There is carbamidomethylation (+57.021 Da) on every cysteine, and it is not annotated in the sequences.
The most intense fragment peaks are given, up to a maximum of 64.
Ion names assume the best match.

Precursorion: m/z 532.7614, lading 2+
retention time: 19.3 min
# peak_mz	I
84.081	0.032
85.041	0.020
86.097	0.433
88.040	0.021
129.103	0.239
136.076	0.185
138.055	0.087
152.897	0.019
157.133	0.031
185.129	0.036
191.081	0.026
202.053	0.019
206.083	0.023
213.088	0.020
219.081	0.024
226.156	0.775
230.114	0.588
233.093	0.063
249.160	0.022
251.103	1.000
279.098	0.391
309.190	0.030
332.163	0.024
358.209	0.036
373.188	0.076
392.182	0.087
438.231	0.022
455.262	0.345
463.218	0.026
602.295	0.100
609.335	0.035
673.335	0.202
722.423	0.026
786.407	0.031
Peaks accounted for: 230.114: y2+, 358.209: y3+, 455.262: y4+, 602.295: y5+, 673.335: y6+, 279.098: b2+, 392.182: b3+, 463.218: b4+, 213.088: y2-NH3+, 438.231: y4-NH3+, 609.335: y6-CH4SO+, 722.423: y7-CH4SO+, 88.040: a1+, 251.103: a2+, 157.133: int IA-CO, 185.129: int IA, 219.081: int AM[+15.9949], 226.156: int PK, 332.163: int IAM[+15.9949], 373.188: int M[+15.9949]PK, 84.081: immonium K-NH3, 86.097: immonium L/I, 136.076: immonium Y
ID: DYIAM[+15.9949]PKPN (0.99)
Molecular formula: C47H73N11O15S | Precursor error: +7.0 ppm | Share of listed intensity explained: 89% | Bonds covered: 6 of 8 | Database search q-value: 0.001 | Species: Bacillus subtilis | Cleavage: one end was not made by the enzyme

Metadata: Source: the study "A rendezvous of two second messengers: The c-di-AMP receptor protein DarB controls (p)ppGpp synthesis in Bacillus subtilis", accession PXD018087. In terms of species, the sample is from Bacillus subtilis subsp. subtilis str. 168. Recorded for this sample: strain: 168; material: affinity pull-down eluate; extract: SDS-PAGE gel band, in-gel trypsin digest. For digestion, trypsin was used. Dissociation method: HCD.